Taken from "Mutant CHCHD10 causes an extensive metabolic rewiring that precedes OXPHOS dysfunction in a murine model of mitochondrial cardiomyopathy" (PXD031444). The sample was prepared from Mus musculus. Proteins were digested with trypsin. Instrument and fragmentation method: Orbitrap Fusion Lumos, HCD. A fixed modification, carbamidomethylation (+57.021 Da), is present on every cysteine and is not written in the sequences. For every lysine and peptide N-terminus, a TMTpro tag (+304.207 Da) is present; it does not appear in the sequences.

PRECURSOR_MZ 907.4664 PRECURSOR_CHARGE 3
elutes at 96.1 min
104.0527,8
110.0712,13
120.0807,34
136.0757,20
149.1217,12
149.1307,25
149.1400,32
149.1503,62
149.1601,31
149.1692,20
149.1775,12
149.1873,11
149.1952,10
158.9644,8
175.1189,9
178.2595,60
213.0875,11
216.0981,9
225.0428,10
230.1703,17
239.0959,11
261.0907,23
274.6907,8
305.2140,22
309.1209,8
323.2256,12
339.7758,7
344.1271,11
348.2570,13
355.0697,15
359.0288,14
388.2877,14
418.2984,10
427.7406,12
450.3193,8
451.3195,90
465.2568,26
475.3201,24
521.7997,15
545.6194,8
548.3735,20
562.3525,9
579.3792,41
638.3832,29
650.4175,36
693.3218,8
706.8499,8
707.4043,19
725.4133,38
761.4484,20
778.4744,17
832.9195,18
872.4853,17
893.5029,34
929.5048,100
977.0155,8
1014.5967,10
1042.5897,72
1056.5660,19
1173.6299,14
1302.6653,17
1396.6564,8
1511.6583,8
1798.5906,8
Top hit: GIYSFGLMETNFYDQAQK
Reliability: near certain
Also possible: none
Chemical formula: C112[13C]14H188N24[15N]4O36S
Error: -1.4 ppm
Backbone bonds with an ion: 14 of 17
Protein: Tetratricopeptide repeat protein 38 (Ttc38, A3KMP2)
Precursor neutral mass: 2719.377 Da
Labelled peaks:
m/z 929.5048: b6
m/z 451.3195: y1
m/z 1042.5897: b7
m/z 579.3792: y2
m/z 725.4133: b4
m/z 650.4175: y3
m/z 893.5029: y5
m/z 120.0807: imm(F)
m/z 638.3832: b3
m/z 475.3201: b2
m/z 261.0907: internal ME
m/z 305.2140: cleaved tag
m/z 761.4484: y4-NH3
m/z 136.0757: imm(Y)
m/z 707.4043: b4-H2O
m/z 1056.5660: y6
m/z 778.4744: y4
m/z 1302.6653: b9
m/z 872.4853: b5
m/z 1173.6299: b8
m/z 1014.5967: a7
m/z 562.3525: y2-NH3
m/z 216.0981: internal TN
m/z 104.0527: imm(M)